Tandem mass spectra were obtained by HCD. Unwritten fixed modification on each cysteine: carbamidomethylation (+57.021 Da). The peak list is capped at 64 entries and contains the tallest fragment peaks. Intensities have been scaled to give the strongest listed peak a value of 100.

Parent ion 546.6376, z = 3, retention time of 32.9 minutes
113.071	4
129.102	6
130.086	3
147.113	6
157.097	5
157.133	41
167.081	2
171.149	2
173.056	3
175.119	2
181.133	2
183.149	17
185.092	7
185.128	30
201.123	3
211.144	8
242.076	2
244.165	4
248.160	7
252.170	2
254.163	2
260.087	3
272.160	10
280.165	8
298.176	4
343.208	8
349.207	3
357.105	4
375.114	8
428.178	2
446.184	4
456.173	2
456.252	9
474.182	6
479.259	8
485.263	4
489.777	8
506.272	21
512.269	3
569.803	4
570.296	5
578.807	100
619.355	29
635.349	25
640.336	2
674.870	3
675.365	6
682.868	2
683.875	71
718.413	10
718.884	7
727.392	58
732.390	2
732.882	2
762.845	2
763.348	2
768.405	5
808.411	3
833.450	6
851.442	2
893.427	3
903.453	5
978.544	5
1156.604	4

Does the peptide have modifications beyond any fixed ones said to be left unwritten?
No.

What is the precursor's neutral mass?
1636.891 Da, i.e. (m/z − 1.00728) × 3.

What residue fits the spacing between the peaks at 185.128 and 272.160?
Peak-to-peak difference 87.032; matches serine (S), residue mass 87.032.

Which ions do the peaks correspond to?
147.11 y1; 248.16 y2; 349.21 y3; 903.45 y9; 1156.60 y11; 578.81 y11(2+); 635.35 y12(2+); 683.88 y13(2+); 456.25 y13(3+); 727.39 y14(2+); 485.26 y14(3+); 185.13 b2; 272.16 b3; 129.10 y1-18; 130.09 y1-17; 569.80 y11-18(2+); 570.30 y11-17(2+); 674.87 y13-18(2+); 675.37 y13-17(2+); 718.88 y14-17(2+); 157.13 a2; 244.17 a3; 157.10 int. SP-28; 167.08 int. SP-18; 183.15 int. PL-28; 185.09 int. SP; 201.12 int. LS; 211.14 int. PL; 254.16 int. PR; 280.17 int. LSP-18; 298.18 int. LSP

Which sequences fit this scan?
{"ALSPLPRPNGTANTTK": 0.99}